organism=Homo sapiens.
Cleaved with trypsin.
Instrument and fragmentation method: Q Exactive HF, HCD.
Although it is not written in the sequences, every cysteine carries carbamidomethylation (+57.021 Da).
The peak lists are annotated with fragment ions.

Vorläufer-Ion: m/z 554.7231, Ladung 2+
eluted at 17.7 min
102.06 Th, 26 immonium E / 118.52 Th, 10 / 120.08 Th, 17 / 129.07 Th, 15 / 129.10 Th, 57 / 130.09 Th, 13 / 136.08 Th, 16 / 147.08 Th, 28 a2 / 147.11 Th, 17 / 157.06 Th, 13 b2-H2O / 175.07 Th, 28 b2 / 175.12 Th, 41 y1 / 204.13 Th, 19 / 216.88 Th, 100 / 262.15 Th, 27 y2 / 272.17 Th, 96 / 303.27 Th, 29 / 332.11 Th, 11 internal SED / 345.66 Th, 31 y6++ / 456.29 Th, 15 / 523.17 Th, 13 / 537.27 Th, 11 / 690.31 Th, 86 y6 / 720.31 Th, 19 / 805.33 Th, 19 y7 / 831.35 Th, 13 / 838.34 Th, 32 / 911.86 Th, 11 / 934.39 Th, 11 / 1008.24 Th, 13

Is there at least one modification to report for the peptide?
No modification to report.

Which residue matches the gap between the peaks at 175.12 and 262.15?
The gap amounts to 87.03; the matching residue is serine (S) at residue mass 87.03.

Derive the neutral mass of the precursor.
1107.432 Da; that is (m/z − 1.00728) times 2.

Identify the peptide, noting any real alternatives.
SSEDPTDDSR
Match probability: 99%